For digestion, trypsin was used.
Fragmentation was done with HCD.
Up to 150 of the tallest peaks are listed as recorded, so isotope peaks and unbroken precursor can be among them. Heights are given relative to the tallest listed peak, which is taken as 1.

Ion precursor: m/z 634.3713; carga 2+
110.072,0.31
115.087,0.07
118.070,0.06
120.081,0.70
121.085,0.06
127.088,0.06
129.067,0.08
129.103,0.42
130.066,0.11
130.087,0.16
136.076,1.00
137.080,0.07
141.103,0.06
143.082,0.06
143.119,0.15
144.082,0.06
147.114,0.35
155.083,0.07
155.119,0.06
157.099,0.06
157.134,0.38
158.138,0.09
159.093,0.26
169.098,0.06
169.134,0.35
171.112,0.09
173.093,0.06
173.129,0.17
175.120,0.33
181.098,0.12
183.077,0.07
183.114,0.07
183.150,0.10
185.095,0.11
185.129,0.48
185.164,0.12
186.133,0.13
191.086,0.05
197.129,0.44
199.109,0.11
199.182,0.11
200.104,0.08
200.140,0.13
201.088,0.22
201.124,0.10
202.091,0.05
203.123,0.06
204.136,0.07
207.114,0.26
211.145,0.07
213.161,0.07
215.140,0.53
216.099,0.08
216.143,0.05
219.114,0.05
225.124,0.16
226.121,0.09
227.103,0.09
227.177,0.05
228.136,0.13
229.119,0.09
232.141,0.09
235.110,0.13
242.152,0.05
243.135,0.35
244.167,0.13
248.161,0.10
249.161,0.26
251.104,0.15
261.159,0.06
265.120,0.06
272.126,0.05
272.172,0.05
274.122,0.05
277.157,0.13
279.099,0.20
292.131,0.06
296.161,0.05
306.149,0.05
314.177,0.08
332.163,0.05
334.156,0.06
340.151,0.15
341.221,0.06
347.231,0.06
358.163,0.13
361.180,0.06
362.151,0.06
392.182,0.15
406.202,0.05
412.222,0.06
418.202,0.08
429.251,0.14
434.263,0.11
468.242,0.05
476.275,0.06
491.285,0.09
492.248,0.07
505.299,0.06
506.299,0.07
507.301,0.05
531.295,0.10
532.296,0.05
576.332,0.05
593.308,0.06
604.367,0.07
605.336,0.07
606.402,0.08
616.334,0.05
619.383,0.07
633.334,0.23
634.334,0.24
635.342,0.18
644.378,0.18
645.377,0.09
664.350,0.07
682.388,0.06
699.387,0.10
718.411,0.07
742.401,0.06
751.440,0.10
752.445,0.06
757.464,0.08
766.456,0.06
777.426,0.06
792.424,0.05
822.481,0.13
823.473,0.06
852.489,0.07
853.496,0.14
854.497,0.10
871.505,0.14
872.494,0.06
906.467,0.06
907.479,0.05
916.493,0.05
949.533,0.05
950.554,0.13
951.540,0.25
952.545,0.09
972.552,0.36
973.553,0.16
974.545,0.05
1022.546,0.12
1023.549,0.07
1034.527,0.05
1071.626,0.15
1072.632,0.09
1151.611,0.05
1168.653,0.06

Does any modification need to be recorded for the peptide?
No.

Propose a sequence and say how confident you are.
VPVTNILLGEGR, 0.99

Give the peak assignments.
169.134: a2, 175.120: y1, 197.129: b2, 232.141: y2, 314.177: y6-NH3^2, 361.180: y3, 418.202: y4, 531.295: y5, 532.296: y5 isotope, 576.332: y11-NH3^2, 644.378: y6, 645.377: y6 isotope, 757.464: y7, 853.496: y8-H2O, 854.497: y8-H2O isotope, 871.505: y8, 972.552: y9, 973.553: y9 isotope, 1071.626: y10, 1072.632: y10 isotope
Looks chimeric with: EIAEAFLGSTVK [z=2] - 147.114: y1, 243.135: b2, 347.231: y3, 434.263: y4, 491.285: y5, 604.367: y6, 751.440: y7, 822.481: y8